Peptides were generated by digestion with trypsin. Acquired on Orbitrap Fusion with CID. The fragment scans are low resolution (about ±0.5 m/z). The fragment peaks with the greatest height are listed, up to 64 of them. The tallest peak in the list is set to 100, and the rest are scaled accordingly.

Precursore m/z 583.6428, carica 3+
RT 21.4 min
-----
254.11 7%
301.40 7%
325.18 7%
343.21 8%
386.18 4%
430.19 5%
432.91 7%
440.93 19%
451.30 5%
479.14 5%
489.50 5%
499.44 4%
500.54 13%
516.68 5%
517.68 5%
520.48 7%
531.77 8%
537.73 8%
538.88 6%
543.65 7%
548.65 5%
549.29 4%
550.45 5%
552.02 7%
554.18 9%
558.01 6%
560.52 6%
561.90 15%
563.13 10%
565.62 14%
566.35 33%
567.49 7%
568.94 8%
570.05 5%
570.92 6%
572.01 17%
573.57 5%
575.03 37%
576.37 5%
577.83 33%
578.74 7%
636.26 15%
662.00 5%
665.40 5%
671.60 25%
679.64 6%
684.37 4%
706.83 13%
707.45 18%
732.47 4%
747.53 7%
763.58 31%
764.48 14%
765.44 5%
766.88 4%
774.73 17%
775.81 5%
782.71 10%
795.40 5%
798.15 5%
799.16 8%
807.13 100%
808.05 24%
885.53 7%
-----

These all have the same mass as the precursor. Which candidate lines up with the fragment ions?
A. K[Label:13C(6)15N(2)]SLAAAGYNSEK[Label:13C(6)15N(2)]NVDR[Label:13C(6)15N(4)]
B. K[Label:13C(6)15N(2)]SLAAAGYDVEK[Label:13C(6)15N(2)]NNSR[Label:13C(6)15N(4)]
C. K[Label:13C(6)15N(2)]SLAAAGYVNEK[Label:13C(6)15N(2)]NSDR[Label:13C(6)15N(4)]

Answer: B
Matched b and y ion counts: 12 for A, 14 for B and 11 for C.

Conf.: very high, 99%
Ion assignments: 807.13 [y15 2+] | 577.83 [precursor-H2O 3+] | 763.58 [y14 2+] | 671.60 [y12 2+] | 572.01 [y9 2+] | 636.26 [y5] | 706.83 [y13 2+] | 782.71 [b15 2+] | 885.53 [b9] | 254.11 [y2-H2O] | 550.45 [b6] | 386.18 [y3]